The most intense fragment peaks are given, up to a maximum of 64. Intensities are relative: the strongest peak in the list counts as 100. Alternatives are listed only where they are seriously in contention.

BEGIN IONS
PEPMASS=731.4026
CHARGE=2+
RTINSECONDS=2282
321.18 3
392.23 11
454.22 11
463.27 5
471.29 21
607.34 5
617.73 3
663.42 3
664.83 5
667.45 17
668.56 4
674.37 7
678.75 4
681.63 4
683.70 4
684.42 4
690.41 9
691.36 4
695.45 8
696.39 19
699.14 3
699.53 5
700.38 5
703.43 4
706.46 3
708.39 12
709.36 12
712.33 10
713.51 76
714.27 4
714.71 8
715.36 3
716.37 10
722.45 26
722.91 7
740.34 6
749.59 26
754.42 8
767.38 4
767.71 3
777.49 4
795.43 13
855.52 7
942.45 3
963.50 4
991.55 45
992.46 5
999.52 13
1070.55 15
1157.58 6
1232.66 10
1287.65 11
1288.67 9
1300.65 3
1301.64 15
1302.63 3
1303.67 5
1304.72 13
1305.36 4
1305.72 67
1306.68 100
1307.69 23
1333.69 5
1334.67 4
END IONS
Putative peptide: [+304.2071]-SAGSTSPVPAQR 99%
Elemental formula: C55[13C]7H105N17[15N]2O21
Calculated monoisotopic mass: 1460.7908 Da
Explained intensity: 34%
Cleavages seen: 8 of 11
Protein's organism: Streptomyces formicae
Peak assignments:
392.23: b1
454.22: y4-NH3
463.27: b2
471.29: y4
607.34: b4
667.45: y6
668.56: y6 isotope
690.41: b5-H2O
708.39: b5
722.45: parent-H2O^2+
754.42: y7
767.38: a6
777.49: b6-H2O
795.43: b6
855.52: y8
942.45: y9
963.50: a8
991.55: b8
992.46: b8 isotope
999.52: y10
1070.55: y11
1287.65: b11
1288.67: b11 isotope

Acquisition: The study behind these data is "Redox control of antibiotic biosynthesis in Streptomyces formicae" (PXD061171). Sample from Streptomyces formicae. Proteins were proteolysed with trypsin. Spectra were recorded on Orbitrap Eclipse using CID fragmentation. Expect fragment mass errors of up to 0.5 m/z.